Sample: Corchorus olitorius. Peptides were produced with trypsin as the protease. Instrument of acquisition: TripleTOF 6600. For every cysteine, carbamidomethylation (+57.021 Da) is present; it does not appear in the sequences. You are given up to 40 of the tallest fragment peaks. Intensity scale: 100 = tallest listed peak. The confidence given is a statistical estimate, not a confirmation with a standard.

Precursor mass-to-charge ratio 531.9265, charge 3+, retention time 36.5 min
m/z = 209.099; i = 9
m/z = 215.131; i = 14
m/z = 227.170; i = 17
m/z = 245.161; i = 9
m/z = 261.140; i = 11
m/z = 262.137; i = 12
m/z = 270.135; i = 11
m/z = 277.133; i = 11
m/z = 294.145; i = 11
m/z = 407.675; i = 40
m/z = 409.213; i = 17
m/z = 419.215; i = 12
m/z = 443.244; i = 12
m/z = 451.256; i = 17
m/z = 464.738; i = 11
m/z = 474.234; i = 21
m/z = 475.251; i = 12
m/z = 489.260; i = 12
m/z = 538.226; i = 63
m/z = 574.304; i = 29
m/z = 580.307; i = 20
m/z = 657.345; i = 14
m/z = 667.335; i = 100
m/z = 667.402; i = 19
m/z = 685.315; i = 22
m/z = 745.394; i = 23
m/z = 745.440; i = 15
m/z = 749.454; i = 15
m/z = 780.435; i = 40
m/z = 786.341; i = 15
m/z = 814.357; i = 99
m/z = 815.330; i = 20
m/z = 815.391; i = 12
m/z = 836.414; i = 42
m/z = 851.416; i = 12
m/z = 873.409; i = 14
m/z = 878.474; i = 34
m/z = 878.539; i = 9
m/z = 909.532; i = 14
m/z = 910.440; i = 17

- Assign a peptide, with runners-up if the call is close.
  - RHDEFEISEYLR: 0.99

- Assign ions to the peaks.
  667.335 is y5+, 814.357 is b6+, 538.226 is b4+, 780.435 is y6+, 407.675 is b6++, 685.315 is b5+, 580.307 is y4+, 451.256 is y3+, 910.440 is b7-NH3+, 786.341 is a6+, 277.133 is b2-NH3+

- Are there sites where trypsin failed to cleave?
  Yes, 1: after R1.

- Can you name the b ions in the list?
  b4, b5 and b6.

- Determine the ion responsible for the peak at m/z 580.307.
  At m/z 580.307: y4+, corresponding to the last 4 residues (EYLR), charge 1+.

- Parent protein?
  Glutamate decarboxylase (COLO4_27551, A0A1R3HQV1), residues 385 to 396.